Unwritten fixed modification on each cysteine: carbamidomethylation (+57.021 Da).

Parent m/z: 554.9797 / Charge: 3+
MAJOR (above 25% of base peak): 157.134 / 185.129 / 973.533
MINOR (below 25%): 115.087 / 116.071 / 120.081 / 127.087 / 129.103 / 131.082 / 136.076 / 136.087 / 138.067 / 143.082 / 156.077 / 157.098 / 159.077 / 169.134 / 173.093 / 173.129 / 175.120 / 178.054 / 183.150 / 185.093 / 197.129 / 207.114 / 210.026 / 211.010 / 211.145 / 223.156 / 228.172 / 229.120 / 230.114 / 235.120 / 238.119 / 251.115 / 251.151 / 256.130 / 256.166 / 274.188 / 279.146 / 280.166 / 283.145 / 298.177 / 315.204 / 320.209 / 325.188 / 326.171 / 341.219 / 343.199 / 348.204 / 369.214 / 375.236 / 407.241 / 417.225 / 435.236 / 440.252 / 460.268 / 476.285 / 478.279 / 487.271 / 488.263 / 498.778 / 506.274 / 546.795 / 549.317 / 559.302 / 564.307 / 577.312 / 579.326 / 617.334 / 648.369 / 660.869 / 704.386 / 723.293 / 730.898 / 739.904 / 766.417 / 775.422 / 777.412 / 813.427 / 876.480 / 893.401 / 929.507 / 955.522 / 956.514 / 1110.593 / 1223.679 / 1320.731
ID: LAASPLHPVETATTVR, 99%
Source protein: YCII-related domain-containing protein (NITINOP_1533, A0A0S4KPZ8) | Location: 43-58 | Taxon: Candidatus Nitrospira | Peptide ends: one end was not made by the enzyme
Peak labels: int AA-CO at 115.087 | int AS-CO at 131.082 | int AA at 143.082 | int SP-CO at 157.098 | a2 at 157.134 | int AS at 159.077 | int PV-CO at 169.134 | int TA at 173.093 | y1 at 175.120 | int PL-CO at 183.150 | int SP at 185.093 | b2 at 185.129 | int PV at 197.129 | int PL at 211.145 | int LH-CO at 223.156 | a3 at 228.172 | int VE at 229.120 | int AAS at 230.114 | int HP at 235.120 | int ASP-H2O at 238.119 | int LH at 251.151 | int ASP at 256.130 | b3 at 256.166 | y2 at 274.188 | int SPL-H2O at 280.166 | int SPL at 298.177 | a4 at 315.204 | b4-H2O at 325.188 | int PVE at 326.171 | b4 at 343.199 | int PLH at 348.204 | int ASPL at 369.214 | y3 at 375.236 | int SPLH at 435.236 | b5 at 440.252 | y4 at 476.285 | y9++ at 487.271 | y10-H2O++ at 546.795 | y6 at 648.369 | y12++ at 660.869 | y13++ at 704.386 | y14-H2O++ at 730.898 | y14++ at 739.904 | y15-H2O++ at 766.417 | y15++ at 775.422 | y7 at 777.412 | y8 at 876.480 | y9-H2O at 955.522 | y9-NH3 at 956.514 | y9 at 973.533 | y10 at 1110.593 | y11 at 1223.679 | y12 at 1320.731

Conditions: The analysed material came from Candidatus Nitrospira inopinata. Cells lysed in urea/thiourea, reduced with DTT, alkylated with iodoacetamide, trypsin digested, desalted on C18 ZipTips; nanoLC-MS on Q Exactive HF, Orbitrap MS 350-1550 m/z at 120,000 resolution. Proteins were digested with trypsin. Acquisition details: instrument Q Exactive HF, fragmentation HCD.